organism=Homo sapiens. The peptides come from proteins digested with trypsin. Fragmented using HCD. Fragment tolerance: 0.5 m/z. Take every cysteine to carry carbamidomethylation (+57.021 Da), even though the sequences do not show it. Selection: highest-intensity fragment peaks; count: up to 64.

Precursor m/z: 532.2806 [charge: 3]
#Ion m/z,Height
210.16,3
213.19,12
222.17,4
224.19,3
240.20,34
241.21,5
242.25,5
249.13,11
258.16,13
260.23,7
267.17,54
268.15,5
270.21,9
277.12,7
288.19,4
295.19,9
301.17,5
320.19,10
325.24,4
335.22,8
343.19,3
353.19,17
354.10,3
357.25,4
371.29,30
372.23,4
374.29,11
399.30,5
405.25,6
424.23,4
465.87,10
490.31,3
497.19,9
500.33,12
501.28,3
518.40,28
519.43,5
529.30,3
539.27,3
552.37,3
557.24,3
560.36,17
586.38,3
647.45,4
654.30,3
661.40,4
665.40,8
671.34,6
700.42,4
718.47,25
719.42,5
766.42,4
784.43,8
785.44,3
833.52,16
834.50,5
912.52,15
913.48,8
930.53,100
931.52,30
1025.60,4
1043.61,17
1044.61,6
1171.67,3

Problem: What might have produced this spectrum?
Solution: FFEKLPDGTWNLK
How sure: confident

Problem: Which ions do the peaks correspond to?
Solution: y8 (930.53), a2 (267.17), y8+i (931.52), b9^2 (518.40), y6 (718.47), y4 (560.36), y9 (1043.61), y7 (833.52), y8-H2O (912.52), y3 (374.29), y8^2 (465.87), b2 (295.19), b5 (665.40), y2 (260.23), y9+i (1044.61), y6+i (719.42), y7+i (834.50), y5 (661.40), b3 (424.23), y3-NH3 (357.25), y9-H2O (1025.60), b5-H2O (647.45), y6-H2O (700.42), y10 (1171.67), b4 (552.37), y10^2 (586.38)

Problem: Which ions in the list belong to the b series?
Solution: b2, b3, b4, b5 and b9.

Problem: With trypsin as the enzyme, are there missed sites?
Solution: 1 left uncut: after K4.